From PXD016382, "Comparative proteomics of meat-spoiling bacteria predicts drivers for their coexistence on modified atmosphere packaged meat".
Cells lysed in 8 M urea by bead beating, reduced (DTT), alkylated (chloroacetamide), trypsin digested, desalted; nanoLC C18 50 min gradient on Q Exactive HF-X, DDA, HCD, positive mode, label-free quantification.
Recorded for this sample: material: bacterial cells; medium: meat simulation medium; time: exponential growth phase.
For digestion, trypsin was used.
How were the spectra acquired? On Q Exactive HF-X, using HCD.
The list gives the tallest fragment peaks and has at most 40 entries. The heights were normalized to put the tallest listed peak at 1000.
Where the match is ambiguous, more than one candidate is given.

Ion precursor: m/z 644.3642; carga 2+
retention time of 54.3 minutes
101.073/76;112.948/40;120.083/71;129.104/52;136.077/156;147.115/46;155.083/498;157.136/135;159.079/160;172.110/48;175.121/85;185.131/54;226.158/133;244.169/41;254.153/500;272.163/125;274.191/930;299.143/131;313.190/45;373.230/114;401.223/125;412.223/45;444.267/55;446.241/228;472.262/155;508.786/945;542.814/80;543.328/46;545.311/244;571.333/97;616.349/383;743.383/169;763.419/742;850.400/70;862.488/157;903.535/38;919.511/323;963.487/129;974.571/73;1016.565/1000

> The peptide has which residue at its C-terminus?
The residue is arginine (R).

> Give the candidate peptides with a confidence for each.
TGIPGVFAVGDVR
Posterior probability: 99%

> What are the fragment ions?
m/z 175.121: y1
m/z 274.191: y2
m/z 446.241: y4
m/z 545.311: y5
m/z 616.349: y6
m/z 763.419: y7
m/z 862.488: y8
m/z 919.511: y9
m/z 1016.565: y10
m/z 508.786: y10²⁺
m/z 159.079: b2
m/z 272.163: b3
m/z 254.153: b3-H2O
m/z 244.169: a3
m/z 155.083: internal-PG
m/z 401.223: internal-PGVF
m/z 472.262: internal-PGVFA
m/z 571.333: internal-PGVFAV
m/z 120.083: Imm-F

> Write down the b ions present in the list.
b2 and b3.

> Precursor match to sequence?
+12.1 ppm, based on a calculated m/z of 644.3564.

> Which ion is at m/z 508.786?
m/z 508.786: y10²⁺, the last 10 residues (PGVFAVGDVR), charge 2+.